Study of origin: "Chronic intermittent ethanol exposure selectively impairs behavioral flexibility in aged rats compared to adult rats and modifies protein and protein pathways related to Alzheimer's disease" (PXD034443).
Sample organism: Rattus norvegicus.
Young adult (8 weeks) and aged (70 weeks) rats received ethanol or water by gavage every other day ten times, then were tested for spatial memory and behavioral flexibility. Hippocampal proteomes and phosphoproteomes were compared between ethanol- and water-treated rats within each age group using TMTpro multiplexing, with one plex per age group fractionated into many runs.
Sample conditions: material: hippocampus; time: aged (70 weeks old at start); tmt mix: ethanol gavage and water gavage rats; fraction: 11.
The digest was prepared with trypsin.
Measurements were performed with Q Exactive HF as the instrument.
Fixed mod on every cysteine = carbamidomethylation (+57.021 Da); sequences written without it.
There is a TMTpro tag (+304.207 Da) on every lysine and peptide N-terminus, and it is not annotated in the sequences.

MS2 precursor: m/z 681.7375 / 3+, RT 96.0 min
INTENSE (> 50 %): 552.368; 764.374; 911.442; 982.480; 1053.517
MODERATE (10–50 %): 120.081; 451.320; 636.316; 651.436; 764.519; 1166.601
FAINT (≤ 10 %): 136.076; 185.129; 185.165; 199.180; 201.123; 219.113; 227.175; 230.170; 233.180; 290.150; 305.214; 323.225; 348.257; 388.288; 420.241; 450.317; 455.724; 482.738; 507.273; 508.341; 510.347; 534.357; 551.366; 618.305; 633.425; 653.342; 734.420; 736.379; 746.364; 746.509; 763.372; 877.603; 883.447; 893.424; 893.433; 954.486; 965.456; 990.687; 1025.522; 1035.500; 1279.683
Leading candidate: DSEQFAALLLVTK
Confidence in the match: 99%
Modifications: only the fixed ones; Chemical formula: C81[13C]14H157N17[15N]4O27; Calculated mass: 2042.1909 Da; Organism: Rattus norvegicus; Measured neutral mass: 2042.191 Da; Cleavage: one end was not made by the enzyme; Residues the ladder does not order: none
Ions assigned: immonium F (120.081), internal AL (185.129), internal LL-28 (199.180), internal VT (201.123), internal FA (219.113), internal LL (227.175), internal FAA (290.150), cleaved tag (305.214), b1 (420.241), y1 (451.320), b2 (507.273), y2-18 (534.357), y2 (552.368), b3-18 (618.305), y3-18 (633.425), b3 (636.316), y3 (651.436), a4 (736.379), b4-18 (746.364), y4-18 (746.509), b4 (764.374), y4 (764.519), y5 (877.603), a5 (883.447), b5-18 (893.433), b5 (911.442), a6 (954.486), b6-17 (965.456), b6 (982.480), y6 (990.687), a7 (1025.522), b7-18 (1035.500), b7 (1053.517), b8 (1166.601), b9 (1279.683)